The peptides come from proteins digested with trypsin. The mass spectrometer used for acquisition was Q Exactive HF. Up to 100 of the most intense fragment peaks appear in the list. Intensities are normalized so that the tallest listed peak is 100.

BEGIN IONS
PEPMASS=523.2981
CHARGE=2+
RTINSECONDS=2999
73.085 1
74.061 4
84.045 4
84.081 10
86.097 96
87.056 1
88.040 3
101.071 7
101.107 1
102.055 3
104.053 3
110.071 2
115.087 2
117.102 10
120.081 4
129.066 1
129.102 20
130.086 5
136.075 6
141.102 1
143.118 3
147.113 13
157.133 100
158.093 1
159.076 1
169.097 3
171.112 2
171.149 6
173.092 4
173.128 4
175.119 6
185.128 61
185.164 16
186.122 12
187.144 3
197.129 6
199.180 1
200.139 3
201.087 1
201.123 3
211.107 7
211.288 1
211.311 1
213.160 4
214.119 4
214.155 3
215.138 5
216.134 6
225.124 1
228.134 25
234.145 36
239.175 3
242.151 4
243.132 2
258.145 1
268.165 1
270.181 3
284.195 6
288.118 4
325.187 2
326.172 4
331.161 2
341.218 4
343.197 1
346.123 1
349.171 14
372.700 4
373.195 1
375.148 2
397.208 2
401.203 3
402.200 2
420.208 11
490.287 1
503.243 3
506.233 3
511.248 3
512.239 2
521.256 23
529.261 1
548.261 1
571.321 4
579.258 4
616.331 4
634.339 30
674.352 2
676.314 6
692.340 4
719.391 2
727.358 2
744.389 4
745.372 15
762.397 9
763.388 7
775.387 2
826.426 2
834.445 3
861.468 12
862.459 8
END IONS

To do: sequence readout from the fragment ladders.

The precursor m/z of 523.2981 at charge 2+ translates to a neutral mass of 1044.582 Da.

y ladder as read from the C-terminus, with water plus a proton (19.018) as the base:
y1 147.113: +128.095 = K
y2 234.145: +87.032 = S
y3 349.171: +115.026 = D
y4 420.208: +71.037 = A
y5 521.256: +101.048 = T
y6 634.339: +113.083 = L/I
y7 762.397: +128.058 = Q
y8 861.468: +99.071 = V
The whole peptide (MH+) lies 184.12 above the last y ion, matching maybe A + L/I; order not shown

The b ions, taken from the N-terminus, build up from a proton (1.007):
b2 185.128: +184.121 = maybe A + L/I; order not shown
b3 284.195: +99.067 = V

Combined: [184.121 Da]VQLTADSK. These steps give only the mass of each gap. L = Leu or Ile.

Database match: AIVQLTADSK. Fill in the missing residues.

The gap of 184.121 is AI, calculated 184.121.
Peptide mass: 1044.582 Da (calculated).

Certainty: very strong, 99%
Peak identities: y1 = 147.11, y2 = 234.15, y3 = 349.17, y4 = 420.21, y5 = 521.26, y6 = 634.34, y7 = 762.40, y8 = 861.47, b2 = 185.13, b3 = 284.20, y1-H2O = 129.10, y1-NH3 = 130.09, y2-H2O = 216.13, y3-H2O = 331.16, y4-H2O = 402.20, y5-H2O = 503.24, y6-H2O = 616.33, y7-H2O = 744.39, y7-NH3 = 745.37, y7-H2O++ = 372.70, a2 = 157.13, internal TA = 173.09, internal IV-CO = 185.16, internal LT-CO = 187.14, internal LT-H2O = 197.13, internal VQ-CO = 200.14, internal IV = 213.16, internal QL-CO = 214.16, internal LT = 215.14, internal VQ = 228.13, internal QL = 242.15, internal TAD = 288.12, internal QLT-H2O = 325.19, internal IVQ = 341.22, internal QLT = 343.20, internal TADS = 375.15, internal LTAD = 401.20, imm(T) = 74.06, imm(Q-NH3) = 84.05, imm(K-NH3) = 84.08, imm(L/I) = 86.10, imm(D) = 88.04, imm(Q) = 101.07, imm(K) = 101.11, y7-H2O++ M+1 = 373.20, y7 M+1 = 763.39, y8 M+1 = 862.46